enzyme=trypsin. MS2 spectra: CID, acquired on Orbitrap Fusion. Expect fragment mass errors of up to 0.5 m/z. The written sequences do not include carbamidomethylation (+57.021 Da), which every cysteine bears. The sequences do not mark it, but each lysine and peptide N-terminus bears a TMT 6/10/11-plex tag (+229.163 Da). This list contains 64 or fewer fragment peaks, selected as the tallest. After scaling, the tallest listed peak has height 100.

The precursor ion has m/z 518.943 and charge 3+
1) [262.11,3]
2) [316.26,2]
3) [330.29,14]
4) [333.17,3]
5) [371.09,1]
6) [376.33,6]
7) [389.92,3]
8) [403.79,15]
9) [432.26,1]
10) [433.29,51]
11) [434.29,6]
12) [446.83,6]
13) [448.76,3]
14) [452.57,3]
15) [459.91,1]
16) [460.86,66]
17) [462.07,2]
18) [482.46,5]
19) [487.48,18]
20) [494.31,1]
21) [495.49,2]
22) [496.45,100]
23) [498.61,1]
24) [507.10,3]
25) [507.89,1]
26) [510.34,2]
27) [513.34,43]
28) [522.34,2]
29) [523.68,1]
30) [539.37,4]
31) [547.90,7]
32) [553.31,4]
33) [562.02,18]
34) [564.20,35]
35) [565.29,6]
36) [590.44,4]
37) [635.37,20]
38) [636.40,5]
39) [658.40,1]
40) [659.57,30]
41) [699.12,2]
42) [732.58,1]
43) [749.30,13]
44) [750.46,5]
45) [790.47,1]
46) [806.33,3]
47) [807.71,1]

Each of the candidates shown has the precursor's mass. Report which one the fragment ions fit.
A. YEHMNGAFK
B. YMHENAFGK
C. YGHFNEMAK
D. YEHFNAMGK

D, namely YEHFNAMGK.

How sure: 0.99
Fragment annotation:
376.33,y1
433.29,y2
564.20,y3
635.37,y4
749.30,y5
448.76,y6 2+
522.34,b2
659.57,b3
330.29,b3 2+
806.33,b4
403.79,b4 2+
460.86,b5 2+
496.45,b6 2+
562.02,b7 2+
590.44,b8 2+
487.48,b6-H2O 2+
513.34,parent-H2O 3+
434.29,y2 M+1
565.29,y3 M+1
636.40,y4 M+1
750.46,y5 M+1